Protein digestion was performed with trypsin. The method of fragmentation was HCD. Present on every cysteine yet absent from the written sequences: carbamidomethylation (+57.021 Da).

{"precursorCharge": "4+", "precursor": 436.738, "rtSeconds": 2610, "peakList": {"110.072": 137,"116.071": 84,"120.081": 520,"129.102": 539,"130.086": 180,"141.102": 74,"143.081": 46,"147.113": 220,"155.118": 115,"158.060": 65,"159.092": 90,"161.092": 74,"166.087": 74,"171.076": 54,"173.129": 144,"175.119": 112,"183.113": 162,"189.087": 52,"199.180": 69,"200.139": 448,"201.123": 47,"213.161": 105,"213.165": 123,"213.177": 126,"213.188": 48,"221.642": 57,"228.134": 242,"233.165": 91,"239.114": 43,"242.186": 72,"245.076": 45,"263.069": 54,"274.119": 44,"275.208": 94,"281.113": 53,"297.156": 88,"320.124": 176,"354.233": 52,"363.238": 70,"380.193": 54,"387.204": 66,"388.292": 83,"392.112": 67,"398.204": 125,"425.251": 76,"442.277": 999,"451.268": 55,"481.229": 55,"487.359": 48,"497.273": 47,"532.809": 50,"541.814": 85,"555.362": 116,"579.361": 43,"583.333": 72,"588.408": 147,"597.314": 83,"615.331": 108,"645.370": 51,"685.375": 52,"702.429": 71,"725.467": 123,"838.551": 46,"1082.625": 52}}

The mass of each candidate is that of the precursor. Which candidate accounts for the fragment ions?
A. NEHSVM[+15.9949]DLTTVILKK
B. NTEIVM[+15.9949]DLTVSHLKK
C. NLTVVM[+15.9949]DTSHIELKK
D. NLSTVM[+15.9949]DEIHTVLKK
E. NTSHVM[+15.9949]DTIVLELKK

Candidate D: NLSTVM[+15.9949]DEIHTVLKK. Matching b and y ions: 3 for A, 3 for B, 4 for C, 12 for D and 3 for E.

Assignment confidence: 0.99
Identified fragments: immonium H = 110.072 | y1-H2O = 129.102 | y1-NH3 = 130.086 | y1 = 147.113 | a2 = 200.139 | b2 = 228.134 | y2 = 275.208 | b3-H2O = 297.156 | y6-H2O++ = 354.233 | y6++ = 363.238 | int. EIH = 380.193 | y3 = 388.292 | int. M[+15.9949]DE = 392.112 | b4-H2O = 398.204 | int. IHTV = 451.268 | y4 = 487.359 | b5-H2O = 497.273 | y9-H2O++ = 532.809 | y9++ = 541.814 | y10-CH4SO++ = 583.333 | y5 = 588.408 | y10++ = 615.331 | y6 = 725.467 | y7 = 838.551 | y9 = 1082.625